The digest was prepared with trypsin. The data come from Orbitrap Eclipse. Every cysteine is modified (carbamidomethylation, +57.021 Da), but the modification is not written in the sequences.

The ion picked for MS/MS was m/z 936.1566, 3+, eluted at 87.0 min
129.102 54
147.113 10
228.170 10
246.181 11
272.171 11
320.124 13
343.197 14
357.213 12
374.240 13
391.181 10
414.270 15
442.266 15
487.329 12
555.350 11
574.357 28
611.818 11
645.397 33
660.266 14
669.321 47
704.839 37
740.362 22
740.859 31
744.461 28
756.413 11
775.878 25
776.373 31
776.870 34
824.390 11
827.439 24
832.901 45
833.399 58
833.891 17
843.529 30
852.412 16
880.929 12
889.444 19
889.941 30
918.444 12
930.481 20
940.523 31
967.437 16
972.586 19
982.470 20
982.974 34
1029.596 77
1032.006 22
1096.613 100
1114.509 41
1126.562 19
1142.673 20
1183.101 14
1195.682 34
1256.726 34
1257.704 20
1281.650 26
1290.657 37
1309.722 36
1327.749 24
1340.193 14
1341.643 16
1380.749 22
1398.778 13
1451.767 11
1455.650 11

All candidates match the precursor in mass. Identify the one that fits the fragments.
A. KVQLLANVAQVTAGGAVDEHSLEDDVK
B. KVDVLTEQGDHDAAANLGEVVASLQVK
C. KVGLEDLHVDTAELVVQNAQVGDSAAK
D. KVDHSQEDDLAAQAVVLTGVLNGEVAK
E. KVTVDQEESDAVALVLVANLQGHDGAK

B (KVDVLTEQGDHDAAANLGEVVASLQVK). Counting the matched b and y ions gives 3 for A, 28 for B, 2 for C, 4 for D and 2 for E.

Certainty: very strong
Peaks accounted for:
y10: 1029.596
b16^2+i: 833.399
y1-18: 129.102
b12^2: 669.321
b16^2: 832.901
b13^2: 704.839
b19^2+i: 982.974
y12: 1256.726
b15^2+2i: 776.870
y6: 645.397
b15^2+i: 776.373
b14^2+i: 740.859
y8: 843.529
b17^2+i: 889.941
y5: 574.357
y7: 744.461
y25-17^2: 1281.650
b15^2: 775.878
y13: 1327.749
b20^2: 1032.006
b14^2: 740.362
b19^2: 982.470
y11: 1142.673
precursor-17^3: 930.481
y9: 972.586
b17^2: 889.444
y22^2: 1126.562
b4: 442.266
a4: 414.270
y23^2: 1183.101
b3: 343.197
y14: 1398.778
y3: 374.240
y3-17: 357.213
b17-17^2: 880.929
y4: 487.329
b16-17^2: 824.390
b5: 555.350
y2: 246.181
y1: 147.113
b2: 228.170
Further peaks fit a co-eluting peptide: FGDTAANVGVLAALDANPR (2+, m/z 936.48): y2 272.171, b3 320.124, y8 827.439, y9 940.523, y11 1096.613, y12 1195.682, y13 1309.722